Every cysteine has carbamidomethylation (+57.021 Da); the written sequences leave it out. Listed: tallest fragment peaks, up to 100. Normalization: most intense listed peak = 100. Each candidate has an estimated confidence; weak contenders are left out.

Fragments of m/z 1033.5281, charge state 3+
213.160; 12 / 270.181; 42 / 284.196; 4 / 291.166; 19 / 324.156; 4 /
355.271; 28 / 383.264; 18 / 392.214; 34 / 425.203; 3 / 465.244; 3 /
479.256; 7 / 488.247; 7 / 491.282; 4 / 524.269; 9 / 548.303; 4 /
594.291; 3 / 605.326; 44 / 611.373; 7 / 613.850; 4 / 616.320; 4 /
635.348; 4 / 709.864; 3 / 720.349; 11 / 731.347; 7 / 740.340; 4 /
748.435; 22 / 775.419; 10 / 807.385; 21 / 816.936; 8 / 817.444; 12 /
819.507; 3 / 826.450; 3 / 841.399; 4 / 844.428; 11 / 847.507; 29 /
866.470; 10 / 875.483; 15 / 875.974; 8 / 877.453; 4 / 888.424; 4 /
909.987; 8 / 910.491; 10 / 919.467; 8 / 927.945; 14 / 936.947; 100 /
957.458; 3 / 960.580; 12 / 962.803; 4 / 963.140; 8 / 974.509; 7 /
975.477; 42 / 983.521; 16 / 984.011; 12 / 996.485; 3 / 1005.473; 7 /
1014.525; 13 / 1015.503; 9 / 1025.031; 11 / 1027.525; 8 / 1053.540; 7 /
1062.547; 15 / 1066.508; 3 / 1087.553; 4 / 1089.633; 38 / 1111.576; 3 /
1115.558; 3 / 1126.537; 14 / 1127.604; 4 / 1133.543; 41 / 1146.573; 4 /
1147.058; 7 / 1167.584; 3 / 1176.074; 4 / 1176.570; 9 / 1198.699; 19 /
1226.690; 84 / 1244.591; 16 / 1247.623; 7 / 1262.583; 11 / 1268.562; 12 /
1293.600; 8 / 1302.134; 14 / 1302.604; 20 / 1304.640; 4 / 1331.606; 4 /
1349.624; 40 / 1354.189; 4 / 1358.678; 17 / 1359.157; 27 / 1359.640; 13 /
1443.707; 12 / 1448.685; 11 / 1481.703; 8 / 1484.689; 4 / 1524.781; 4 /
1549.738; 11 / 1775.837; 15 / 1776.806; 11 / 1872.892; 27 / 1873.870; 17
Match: VLGIIDHVLEHPPETVSETGPASDGGVTSGK (prob. 0.99)
Mods: none
Chemical formula: C134H216N36O48
Precursor error: +1.8 ppm
Matched intensity: 81%
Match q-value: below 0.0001
Explained peaks:
mz,ion
291.166,y3
392.214,y4
491.282,y5
548.303,y6
605.326,y7
720.349,y8
807.385,y9
975.477,y11
488.247,y11++
1133.543,y13
1262.583,y14
1349.624,y15
1448.685,y16
1549.738,y17
1775.837,y19
888.424,y19++
1872.892,y20
936.947,y20++
1005.473,y21++
1126.537,y23++
1176.074,y24++
1244.591,y25++
1302.134,y26++
1358.678,y27++
1443.707,y29++
962.803,y29+++
213.160,b2
270.181,b3
383.264,b4
611.373,b6
748.435,b7
847.507,b8
960.580,b9
1089.633,b10
1226.690,b11
613.850,b11++
775.419,b14++
875.483,b16++
983.521,b18++
1062.547,b20++
1247.623,b24++
1304.640,b26++
1354.189,b27++
957.458,y11-H2O
1331.606,y15-H2O
927.945,y20-H2O++
996.485,y21-H2O++
1293.600,y26-NH3++
816.936,b15-H2O++
866.470,b16-H2O++
909.987,b17-H2O++
974.509,b18-H2O++
1025.031,b19-H2O++
1053.540,b20-H2O++
355.271,a4
819.507,a8
1198.699,a11
1027.525,precursor-H2O+++
284.196,int(LGI)
324.156,int(PPE)
425.203,int(PPET)
465.244,int(IDHV)
524.269,int(PPETV)
817.444,b15-H2O++ isotope
910.491,b17-H2O++ isotope
963.140,y29+++ isotope
1176.570,y24++ isotope

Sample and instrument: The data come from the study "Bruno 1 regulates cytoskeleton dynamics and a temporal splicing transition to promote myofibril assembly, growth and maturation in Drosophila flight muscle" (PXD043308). The sample material stems from Drosophila melanogaster. Cleavage enzyme: trypsin. The instrument in this experiment was Q Exactive HF; ions were fragmented by HCD.